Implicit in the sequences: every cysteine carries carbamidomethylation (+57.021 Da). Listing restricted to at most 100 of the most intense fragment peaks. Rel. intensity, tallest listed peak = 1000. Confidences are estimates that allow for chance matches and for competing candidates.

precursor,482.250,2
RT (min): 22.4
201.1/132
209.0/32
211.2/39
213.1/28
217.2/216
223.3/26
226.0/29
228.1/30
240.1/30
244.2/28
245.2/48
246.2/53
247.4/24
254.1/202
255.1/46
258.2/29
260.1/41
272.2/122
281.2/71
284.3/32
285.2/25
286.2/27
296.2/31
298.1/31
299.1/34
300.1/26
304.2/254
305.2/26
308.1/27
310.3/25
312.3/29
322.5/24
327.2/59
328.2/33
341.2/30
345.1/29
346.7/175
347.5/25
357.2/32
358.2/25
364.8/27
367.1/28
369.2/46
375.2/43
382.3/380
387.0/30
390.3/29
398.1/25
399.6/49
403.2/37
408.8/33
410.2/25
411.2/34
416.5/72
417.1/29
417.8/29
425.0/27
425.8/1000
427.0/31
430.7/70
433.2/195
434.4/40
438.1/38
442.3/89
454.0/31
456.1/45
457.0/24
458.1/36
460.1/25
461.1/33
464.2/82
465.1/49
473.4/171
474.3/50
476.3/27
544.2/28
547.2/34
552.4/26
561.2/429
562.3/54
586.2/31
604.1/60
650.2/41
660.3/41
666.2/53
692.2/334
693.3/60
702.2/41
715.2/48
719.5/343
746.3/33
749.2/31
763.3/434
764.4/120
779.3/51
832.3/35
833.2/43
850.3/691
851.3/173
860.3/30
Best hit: ISAMKEER (99%)
Explained intensity: 60%
Backbone bonds with an ion: 6 of 7
From protein: 6-phosphogluconate dehydrogenase, NADP(+)-dependent, decarboxylating (gndA, P80859)
Residues: 289-296
Precursor neutral mass: 962.485 Da
Cleavage: one end was not made by the enzyme
Stretches of unproven order: E7-R8
Interpreted peaks: b2 at 201.1 | a3 at 244.2 | b3-H2O at 254.1 | b3 or y4-H2O²⁺ at 272.2 | y2 at 304.2 | y5²⁺ at 346.7 | y6²⁺ at 382.3 | b4 at 403.2 | y7²⁺ at 425.8 | y3 at 433.2 | prec-H2O²⁺ at 473.4 | y4-NH3 at 544.2 | y4 at 561.2 | y4 13C at 562.3 | b6 at 660.3 | y5 at 692.2 | y5 13C at 693.3 | y6-NH3 at 746.3 | y6 at 763.3 | y6 13C at 764.4 | y7 at 850.3 | y7 13C at 851.3

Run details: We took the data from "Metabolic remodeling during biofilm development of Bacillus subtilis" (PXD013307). Species: Bacillus subtilis subsp. subtilis NCIB 3610 = ATCC 6051 = DSM 10. Recorded for this sample: strain: NCIB 3610; material: pellicle biofilm cells; time: 32 h. Protein digestion was performed with trypsin. The spectra were recorded with HCD fragmentation. The fragment scans are low resolution (about ±0.5 m/z).